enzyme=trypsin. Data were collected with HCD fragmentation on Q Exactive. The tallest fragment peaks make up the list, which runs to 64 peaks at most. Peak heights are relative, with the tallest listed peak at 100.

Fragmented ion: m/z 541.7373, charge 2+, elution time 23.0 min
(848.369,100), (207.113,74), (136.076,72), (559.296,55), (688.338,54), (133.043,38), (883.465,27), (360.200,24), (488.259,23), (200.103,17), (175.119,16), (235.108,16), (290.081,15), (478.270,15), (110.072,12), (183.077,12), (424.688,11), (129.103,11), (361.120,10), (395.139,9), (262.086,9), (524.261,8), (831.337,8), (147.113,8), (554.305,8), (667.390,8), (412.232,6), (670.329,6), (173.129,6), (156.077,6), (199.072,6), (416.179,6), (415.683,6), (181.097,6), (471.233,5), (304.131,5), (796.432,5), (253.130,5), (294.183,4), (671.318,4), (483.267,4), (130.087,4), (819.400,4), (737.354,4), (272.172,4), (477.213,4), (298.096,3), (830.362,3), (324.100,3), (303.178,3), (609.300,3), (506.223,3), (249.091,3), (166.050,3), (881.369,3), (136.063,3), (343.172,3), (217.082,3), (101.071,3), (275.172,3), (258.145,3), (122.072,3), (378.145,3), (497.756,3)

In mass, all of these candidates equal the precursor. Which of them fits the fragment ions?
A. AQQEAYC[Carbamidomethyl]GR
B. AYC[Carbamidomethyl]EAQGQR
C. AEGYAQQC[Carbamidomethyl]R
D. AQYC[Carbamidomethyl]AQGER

Select B (AYC[Carbamidomethyl]EAQGQR). b and y ions matched: 3 for A, 11 for B, 2 for C and 3 for D.

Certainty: 99%
Assignments: immonium Q = 101.071, immonium C(cam) = 133.043, immonium Y = 136.076, y1 = 175.119, a2 = 207.113, b2 = 235.108, int. C[Carbamidomethyl]E-CO = 262.086, int. C[Carbamidomethyl]E = 290.081, y2 = 303.178, int. YC[Carbamidomethyl] = 324.100, y3-NH3 = 343.172, y3 = 360.200, int. C[Carbamidomethyl]EA = 361.120, b3 = 395.139, y7-H2O++ = 415.683, y7-NH3++ = 416.179, y7++ = 424.688, y4-NH3 = 471.233, y4 = 488.259, y8++ = 506.223, y5 = 559.296, y6-H2O = 670.329, y6-NH3 = 671.318, y6 = 688.338, y7-H2O = 830.362, y7-NH3 = 831.337, y7 = 848.369
Probably co-isolated: AQSELAAHQK [z=2] - y1 = 147.113, b2 = 200.103, y2 = 275.172, y3 = 412.232, y4 = 483.267, y5 = 554.305, y6 = 667.390, y7 = 796.432, y8 = 883.465